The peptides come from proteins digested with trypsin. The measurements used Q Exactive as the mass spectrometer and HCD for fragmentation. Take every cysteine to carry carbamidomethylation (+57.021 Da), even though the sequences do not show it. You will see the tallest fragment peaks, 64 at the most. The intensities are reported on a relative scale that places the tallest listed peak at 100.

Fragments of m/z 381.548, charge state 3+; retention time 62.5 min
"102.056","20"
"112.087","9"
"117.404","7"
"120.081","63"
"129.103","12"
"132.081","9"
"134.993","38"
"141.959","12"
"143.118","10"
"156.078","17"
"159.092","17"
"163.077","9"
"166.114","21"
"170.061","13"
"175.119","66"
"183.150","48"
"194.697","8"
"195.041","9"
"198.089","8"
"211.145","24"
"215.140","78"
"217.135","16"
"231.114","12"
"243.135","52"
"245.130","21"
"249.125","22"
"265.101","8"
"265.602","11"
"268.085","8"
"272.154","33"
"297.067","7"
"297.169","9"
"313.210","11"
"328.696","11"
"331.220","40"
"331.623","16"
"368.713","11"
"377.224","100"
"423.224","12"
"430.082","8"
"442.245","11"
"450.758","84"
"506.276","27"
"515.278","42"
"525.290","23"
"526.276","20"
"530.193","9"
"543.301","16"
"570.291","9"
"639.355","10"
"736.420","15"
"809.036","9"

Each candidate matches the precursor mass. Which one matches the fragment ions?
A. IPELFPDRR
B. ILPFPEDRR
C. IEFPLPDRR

Candidate C.

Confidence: 0.99
Peak assignments:
175.119 → y1
331.220 → y2
166.114 → y2++
543.301 → y4
272.154 → y4++
328.696 → y5++
377.224 → y6++
450.758 → y7++
515.278 → y8++
243.135 → b2
313.210 → y2-H2O
525.290 → y4-H2O
526.276 → y4-NH3
639.355 → y5-NH3
368.713 → y6-NH3++
442.245 → y7-NH3++
506.276 → y8-H2O++
215.140 → a2
183.150 → internal-PL-CO
211.145 → internal-PL
217.135 → internal-FP-CO
245.130 → internal-FP
423.224 → internal-PLPD
102.056 → E immonium
112.087 → R-NH3 immonium
120.081 → F immonium